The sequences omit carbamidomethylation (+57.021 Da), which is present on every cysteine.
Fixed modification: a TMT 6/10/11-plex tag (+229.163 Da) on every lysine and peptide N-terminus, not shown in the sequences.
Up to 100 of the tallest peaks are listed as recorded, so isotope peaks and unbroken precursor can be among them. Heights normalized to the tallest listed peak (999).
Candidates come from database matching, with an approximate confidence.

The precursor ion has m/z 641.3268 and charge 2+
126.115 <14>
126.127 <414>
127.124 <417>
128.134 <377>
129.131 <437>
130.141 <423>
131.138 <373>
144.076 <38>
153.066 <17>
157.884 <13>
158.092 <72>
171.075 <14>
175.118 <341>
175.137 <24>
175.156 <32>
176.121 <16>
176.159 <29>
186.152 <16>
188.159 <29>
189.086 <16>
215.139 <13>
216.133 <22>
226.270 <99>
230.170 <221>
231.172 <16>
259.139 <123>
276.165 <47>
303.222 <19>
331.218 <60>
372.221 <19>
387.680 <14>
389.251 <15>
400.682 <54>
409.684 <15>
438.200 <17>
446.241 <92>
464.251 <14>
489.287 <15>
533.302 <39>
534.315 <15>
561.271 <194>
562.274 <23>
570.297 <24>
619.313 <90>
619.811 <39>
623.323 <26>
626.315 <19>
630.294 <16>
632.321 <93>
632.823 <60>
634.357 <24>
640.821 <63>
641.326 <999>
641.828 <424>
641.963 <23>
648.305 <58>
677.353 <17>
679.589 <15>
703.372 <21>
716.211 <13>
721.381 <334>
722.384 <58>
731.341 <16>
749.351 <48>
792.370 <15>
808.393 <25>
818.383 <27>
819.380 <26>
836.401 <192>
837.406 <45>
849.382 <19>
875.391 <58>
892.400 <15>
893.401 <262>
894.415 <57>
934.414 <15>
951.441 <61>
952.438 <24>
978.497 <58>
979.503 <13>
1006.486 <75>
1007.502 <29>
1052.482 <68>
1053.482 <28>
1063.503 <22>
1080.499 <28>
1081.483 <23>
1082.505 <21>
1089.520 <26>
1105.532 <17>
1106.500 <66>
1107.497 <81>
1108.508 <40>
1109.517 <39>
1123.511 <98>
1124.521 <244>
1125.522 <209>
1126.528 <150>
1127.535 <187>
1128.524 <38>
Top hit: TDDSTSGLTR (confident, 99%)
Calculated mass: 1280.6411 Da; Error: -1.6 ppm; Share of listed intensity explained: 75%; Bond coverage: 8 of 9; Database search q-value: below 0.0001; Protein's organism: Homo sapiens
Fragment matches:
641.326	precursor++
129.131	tag reporter
641.828	precursor++ 13C
130.141	tag reporter
127.124	tag reporter
126.127	tag reporter
128.134	tag reporter
131.138	tag reporter
175.118	y1
721.381	y7
893.401	b7
230.170	tag ion
561.271	b3
836.401	y8
259.139	y2-NH3
632.321	precursor-H2O++
446.241	b2
1006.486	b8
158.092	y1-NH3
951.441	y9
331.218	b1
632.823	precursor-H2O++ 13C
875.391	b7-H2O
978.497	a8
722.384	y7 13C
648.305	b4
749.351	b5
276.165	y2
837.406	y8 13C
533.302	y5
818.383	b6-H2O
1089.520	b9-H2O
819.380	b6-H2O 13C
634.357	y6
952.438	y9 13C
562.274	b3 13C
703.372	y7-H2O
372.221	y3-NH3
303.222	a1
231.172	tag ion 13C
189.086	int. ST
731.341	b5-H2O
176.121	y1 13C
630.294	b4-H2O
934.414	y9-NH3
389.251	y3
171.075	int. ST-H2O
126.115	tag reporter
215.139	int. LT
979.503	a8 13C

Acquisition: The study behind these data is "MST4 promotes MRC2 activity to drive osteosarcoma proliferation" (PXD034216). Organism: Homo sapiens. Sample details: strain: SaOS-2; material: osteosarcoma cells; tmt mix: MST4 overexpression and empty vector control, three replicates each. Protease: trypsin. Instrument: Orbitrap Fusion, HCD.